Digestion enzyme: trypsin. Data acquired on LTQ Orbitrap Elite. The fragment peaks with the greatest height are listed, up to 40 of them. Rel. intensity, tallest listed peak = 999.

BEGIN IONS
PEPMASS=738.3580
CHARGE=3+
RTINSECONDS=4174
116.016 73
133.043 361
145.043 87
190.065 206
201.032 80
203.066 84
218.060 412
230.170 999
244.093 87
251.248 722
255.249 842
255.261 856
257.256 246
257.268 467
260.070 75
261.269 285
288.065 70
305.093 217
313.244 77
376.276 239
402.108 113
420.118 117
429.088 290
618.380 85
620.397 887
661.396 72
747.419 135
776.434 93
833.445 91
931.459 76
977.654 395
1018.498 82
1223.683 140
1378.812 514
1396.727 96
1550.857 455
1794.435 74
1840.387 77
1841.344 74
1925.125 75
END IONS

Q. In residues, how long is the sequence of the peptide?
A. 16 amino acid residues.

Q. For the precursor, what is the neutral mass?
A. 2212.052 Da, the result of (m/z minus 1.00728) times 3.

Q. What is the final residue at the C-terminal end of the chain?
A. Lysine, i.e. K.

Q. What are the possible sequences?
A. C(cam)GSDQDGDGSEQK(tmt)PFK(tmt) (prob. 99%)

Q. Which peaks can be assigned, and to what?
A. 133.04: a1 | 190.07: a2 | 203.07: int(SD) | 218.06: b2 | 230.17: cleaved tag | 244.09: int(DQ) | 305.09: b3 | 376.28: y1 | 402.11: b4-H2O | 420.12: b4 | 620.40: y3 | 661.40: y7++ | 747.42: y9++ | 833.45: y11++ | 977.65: y4 | 1018.50: y15-NH3++ | 1378.81: y8 | 1550.86: y10

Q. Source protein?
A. Asparagine--tRNA ligase, cytoplasmic (A0A3Q2CLR7), residues 23 to 38 (not unique: other genes encoding it, 1).

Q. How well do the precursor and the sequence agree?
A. The theoretical m/z is 738.3563, which gives an error of +2.2 ppm.

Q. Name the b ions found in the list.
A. b2, b3 and b4.